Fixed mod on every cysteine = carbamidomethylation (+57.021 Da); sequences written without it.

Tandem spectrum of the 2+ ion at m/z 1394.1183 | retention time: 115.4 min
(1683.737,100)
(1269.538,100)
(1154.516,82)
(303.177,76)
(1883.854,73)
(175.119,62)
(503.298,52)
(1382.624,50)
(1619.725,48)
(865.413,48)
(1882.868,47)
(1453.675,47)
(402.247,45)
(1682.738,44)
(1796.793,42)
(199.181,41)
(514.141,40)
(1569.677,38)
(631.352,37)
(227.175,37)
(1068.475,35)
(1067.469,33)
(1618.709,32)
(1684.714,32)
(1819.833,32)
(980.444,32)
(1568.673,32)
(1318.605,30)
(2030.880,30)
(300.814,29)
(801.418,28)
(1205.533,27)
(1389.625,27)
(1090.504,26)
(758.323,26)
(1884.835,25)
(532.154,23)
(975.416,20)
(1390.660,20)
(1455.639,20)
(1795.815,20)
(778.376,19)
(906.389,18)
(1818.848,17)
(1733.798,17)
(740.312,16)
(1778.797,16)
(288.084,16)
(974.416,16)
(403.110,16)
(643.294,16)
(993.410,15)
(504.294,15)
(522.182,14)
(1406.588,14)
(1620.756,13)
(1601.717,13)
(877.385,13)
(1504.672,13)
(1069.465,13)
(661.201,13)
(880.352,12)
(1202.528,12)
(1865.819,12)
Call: LLEDGDDFSLNDALDSSN[Deamidated]SM[Oxidation]QTVQR, very high, 99%
Modifications: deamidation on N18 and oxidation on M20
Chemical formula: C113H179N31O49S
Monoisotopic mass: 2786.2189 Da
Precursor error: +1.1 ppm
Share of listed intensity explained: 59%
Bonds covered: 20 of 24
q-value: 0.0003
Protein's organism: Rattus norvegicus
Observed mass: 2786.222 Da
Fragment matches:
  1269.538 y11
  1154.516 y10
  303.177 y2
  175.119 y1
  503.298 y4
  1382.624 y12
  865.413 y7
  1882.868 y17
  1453.675 y13
  402.247 y3
  1682.738 y15
  199.181 a2
  1569.677 y14 13C
  631.352 y5
  227.175 b2
  1068.475 y9 13C
  1067.469 y9
  980.444 y8
  1568.673 y14
  801.418 y7-CH4SO
  1205.533 y11-CH4SO
  758.323 b7
  1795.815 y16
  778.376 y6
  1818.848 y17-CH4SO
  740.312 b7-H2O
  1778.797 y16-NH3
  288.084 internal-DGD
  974.416 b9-H2O
  403.110 internal-DGDD
  643.294 b6
  1202.528 b11-NH3
  1865.819 y17-NH3

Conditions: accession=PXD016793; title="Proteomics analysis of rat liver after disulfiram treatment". Organism: Rattus norvegicus. Sample details: strain: Sprague-Dawley; material: liver; treatment: disulfiram; dose: 100 mg/kg body weight; medium: standard diet; time: 12 weeks. Proteolysis: trypsin. Mass spectrometer Q Exactive, fragmentation HCD.